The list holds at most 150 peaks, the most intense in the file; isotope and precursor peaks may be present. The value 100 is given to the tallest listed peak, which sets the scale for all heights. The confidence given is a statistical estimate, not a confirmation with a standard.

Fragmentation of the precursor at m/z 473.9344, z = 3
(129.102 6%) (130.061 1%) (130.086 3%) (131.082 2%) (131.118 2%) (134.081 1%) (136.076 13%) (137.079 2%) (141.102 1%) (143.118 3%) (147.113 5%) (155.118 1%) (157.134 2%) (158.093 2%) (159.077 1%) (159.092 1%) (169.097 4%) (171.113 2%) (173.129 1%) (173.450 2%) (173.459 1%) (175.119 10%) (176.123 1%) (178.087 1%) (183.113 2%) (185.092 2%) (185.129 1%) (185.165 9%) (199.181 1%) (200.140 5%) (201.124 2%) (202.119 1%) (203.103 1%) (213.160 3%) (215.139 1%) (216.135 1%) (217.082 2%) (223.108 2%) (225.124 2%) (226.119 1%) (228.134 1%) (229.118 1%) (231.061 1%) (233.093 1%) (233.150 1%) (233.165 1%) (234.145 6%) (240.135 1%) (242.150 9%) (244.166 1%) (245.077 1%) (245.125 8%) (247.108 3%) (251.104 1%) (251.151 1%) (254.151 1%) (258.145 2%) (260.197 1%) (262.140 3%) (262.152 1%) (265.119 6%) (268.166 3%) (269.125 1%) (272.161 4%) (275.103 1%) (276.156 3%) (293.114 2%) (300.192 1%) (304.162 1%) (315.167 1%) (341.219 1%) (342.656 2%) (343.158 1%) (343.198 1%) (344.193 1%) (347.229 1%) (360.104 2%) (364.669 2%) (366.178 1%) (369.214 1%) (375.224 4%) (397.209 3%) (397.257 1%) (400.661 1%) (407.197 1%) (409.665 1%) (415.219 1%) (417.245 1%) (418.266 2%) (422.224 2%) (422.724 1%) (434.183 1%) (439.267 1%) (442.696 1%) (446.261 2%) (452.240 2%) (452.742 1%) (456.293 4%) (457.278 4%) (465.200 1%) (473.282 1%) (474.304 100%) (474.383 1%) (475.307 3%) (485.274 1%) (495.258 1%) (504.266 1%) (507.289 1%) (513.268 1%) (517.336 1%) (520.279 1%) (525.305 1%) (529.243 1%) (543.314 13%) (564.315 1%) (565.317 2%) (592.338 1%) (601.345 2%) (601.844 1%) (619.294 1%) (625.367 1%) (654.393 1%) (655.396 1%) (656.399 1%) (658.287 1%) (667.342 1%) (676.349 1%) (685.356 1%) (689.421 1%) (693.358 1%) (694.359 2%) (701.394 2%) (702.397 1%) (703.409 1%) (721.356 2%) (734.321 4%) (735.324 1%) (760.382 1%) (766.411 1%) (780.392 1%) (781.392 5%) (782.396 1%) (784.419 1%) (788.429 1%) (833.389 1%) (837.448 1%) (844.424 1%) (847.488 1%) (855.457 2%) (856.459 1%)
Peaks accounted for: y1-H2O (129.102); y1-NH3 (130.086); a1 (143.118); y1 (147.113); b1 (171.113); a2 (200.140); y4-NH3++ (201.124); y2-H2O (216.135); b2 (228.134); y2 (234.145); b3 (341.219); y3 (347.229); y4 (418.266); y5 (517.336); y7 (689.421); y9 (847.488)
Interpretation: [Carbamidomethyl]-IGITMGTATVAISK
Estimated probability: 40%
Not ruled out: another sequence or form (confidence 60%)
Observed mass: 1418.781 Da

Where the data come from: Sample source (organism): Fusobacterium nucleatum subsp. nucleatum ATCC 23726. The sample: strain: ATCC 23726; material: cells; genome: NZ_CP028109.1. The protease used was trypsin. Instrument: Orbitrap Fusion, HCD.